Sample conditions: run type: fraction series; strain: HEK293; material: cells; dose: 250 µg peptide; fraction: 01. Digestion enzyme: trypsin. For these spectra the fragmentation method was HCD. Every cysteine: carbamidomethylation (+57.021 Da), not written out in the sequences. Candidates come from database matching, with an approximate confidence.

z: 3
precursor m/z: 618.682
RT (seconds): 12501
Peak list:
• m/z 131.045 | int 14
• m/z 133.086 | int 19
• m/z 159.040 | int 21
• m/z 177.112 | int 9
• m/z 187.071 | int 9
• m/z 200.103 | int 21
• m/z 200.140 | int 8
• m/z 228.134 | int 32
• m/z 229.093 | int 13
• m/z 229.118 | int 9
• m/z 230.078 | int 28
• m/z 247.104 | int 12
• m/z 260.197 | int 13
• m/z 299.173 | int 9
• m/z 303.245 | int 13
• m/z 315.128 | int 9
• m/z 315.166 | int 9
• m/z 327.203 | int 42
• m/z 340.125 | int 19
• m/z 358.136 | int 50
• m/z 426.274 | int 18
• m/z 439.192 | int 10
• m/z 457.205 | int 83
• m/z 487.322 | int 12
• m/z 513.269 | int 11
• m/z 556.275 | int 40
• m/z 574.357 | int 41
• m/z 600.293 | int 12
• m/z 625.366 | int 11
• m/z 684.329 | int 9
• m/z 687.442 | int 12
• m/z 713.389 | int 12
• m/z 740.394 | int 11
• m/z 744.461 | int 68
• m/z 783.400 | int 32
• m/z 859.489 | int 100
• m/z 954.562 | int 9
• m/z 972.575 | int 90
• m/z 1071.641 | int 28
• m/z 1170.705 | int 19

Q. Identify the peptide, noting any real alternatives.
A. [Carbamyl]-DAQVVQVVLDGLSNILK
Estimated probability: 99%
Competing matches: none in contention

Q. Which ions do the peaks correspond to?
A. 131.045: a1, 159.040: b1, 200.103: AQ internal, 200.140: QV-CO internal, 228.134: QV internal, 229.118: LD internal, 230.078: b2, 260.197: y2, 299.173: AQV internal, 315.166: LSN internal, 327.203: QVV internal, 340.125: b3-H2O, 358.136: b3, 426.274: VVQV internal, 439.192: b4-H2O, 457.205: b4, 487.322: y4, 556.275: b5, 574.357: y5, 684.329: b6, 687.442: y6, 744.461: y7, 783.400: b7, 859.489: y8, 954.562: y9-H2O, 972.575: y9, 1071.641: y10, 1170.705: y11

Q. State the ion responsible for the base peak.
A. m/z 859.489, ion y8, the last 8 residues (DGLSNILK), charge 1+.

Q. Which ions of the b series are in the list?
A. b1, b2, b3, b4, b5, b6 and b7.

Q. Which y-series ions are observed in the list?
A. y2, y4, y5, y6, y7, y8, y9, y10 and y11.